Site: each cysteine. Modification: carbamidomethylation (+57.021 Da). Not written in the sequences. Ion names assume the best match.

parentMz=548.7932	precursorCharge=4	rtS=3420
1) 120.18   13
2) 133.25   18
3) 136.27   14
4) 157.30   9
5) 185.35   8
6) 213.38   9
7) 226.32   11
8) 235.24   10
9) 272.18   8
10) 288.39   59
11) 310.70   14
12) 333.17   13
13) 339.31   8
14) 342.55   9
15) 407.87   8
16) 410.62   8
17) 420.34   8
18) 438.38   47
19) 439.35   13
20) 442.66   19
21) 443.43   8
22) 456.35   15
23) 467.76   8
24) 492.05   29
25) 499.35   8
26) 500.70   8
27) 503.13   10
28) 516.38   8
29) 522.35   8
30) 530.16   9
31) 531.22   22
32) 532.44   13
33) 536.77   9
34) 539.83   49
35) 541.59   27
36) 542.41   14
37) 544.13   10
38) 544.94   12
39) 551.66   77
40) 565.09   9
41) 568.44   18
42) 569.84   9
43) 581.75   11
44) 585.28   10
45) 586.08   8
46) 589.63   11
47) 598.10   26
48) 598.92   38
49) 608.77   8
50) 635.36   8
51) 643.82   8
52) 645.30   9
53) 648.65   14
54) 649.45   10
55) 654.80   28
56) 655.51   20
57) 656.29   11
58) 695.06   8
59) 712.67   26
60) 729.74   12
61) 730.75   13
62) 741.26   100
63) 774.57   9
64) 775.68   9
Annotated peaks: y1-H2O 157.30 | b2 226.32 | y2 288.39 | b3 339.31 | b4-H2O 420.34 | b4 438.38 | b4 13C 439.35 | b8++ 442.66 | y4 516.38 | y9++ 541.59 | b5 551.66 | y10++ 598.92 | y5 645.30 | y11++ 655.51 | y13++ 741.26 | y6 or b14++ 774.57
Top candidate: KPLVLCGDLN[Deamidated]VAHEEIDLR
Conf.: low
Other possibilities: KPLVLCGDLNVAHEEIDLR isolated at M+1, low
Deamidation and a 13C precursor both add about 1 Da.
Precursor neutral mass: 2191.144 Da

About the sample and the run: Organisms in this study: Homo sapiens and Mus musculus. Sample details: genotype: Abca4-/-Rdh8-/- double knockout; material: retina. Peptides were produced with trypsin as the protease. Acquisition: HCD on Orbitrap Fusion Lumos. Fragment tolerance: 0.5 m/z.